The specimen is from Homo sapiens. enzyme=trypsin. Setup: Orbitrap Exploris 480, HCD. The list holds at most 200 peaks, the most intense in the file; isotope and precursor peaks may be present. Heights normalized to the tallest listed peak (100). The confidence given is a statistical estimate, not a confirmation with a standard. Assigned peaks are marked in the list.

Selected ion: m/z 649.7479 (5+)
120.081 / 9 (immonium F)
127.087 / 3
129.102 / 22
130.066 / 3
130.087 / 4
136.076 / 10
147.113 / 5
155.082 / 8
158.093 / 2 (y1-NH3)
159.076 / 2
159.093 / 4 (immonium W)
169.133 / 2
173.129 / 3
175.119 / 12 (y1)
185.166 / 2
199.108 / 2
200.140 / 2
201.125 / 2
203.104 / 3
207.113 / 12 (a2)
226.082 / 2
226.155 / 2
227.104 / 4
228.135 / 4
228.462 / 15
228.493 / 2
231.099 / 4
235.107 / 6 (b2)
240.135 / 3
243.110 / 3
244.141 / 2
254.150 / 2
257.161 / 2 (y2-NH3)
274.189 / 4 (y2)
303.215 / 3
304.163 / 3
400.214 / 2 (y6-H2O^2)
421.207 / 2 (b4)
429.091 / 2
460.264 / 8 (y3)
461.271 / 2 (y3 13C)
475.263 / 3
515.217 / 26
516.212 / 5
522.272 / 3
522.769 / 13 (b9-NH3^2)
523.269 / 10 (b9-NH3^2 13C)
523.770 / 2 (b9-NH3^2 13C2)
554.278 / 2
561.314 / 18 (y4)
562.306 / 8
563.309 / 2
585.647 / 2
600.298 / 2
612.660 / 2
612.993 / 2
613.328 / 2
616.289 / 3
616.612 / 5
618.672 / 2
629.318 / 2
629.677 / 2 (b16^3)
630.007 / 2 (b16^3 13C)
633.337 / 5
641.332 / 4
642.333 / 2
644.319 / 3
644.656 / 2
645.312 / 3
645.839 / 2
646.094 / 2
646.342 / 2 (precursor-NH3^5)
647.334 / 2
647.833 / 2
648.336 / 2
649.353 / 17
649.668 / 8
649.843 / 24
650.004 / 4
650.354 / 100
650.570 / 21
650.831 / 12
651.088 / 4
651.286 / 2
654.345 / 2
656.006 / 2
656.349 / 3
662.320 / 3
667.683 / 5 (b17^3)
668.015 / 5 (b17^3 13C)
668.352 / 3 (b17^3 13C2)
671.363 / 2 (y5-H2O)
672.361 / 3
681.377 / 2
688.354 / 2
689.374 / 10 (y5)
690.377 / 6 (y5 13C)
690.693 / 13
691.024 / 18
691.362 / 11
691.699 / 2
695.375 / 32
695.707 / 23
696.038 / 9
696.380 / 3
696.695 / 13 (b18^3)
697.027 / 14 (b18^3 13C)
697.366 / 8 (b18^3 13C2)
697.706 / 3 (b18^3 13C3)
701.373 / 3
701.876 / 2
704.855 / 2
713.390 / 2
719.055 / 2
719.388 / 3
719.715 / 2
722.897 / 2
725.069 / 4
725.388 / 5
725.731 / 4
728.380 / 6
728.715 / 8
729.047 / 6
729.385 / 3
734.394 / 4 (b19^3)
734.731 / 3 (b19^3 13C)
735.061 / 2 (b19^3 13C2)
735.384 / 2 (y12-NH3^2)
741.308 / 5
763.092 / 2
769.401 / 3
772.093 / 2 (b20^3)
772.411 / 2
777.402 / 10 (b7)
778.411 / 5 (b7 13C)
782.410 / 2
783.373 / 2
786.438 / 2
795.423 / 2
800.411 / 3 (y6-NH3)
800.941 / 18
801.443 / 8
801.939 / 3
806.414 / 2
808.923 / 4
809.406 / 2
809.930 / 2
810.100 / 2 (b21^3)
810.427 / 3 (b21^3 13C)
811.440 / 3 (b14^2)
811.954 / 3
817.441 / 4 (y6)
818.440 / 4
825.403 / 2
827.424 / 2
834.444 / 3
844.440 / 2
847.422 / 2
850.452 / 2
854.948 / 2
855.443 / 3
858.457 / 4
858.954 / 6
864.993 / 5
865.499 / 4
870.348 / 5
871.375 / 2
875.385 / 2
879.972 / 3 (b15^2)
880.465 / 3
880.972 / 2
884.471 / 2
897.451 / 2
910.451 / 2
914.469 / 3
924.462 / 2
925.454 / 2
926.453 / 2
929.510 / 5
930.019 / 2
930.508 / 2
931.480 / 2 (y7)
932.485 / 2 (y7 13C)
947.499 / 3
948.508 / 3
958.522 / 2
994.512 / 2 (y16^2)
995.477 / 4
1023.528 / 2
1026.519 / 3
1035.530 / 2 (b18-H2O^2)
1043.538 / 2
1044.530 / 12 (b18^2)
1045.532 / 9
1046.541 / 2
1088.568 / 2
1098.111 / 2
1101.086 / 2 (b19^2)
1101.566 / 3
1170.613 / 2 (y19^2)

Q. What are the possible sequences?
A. SFVSIKDQRPVNHLHQNSLLNQQTWVR (prob. 0.99)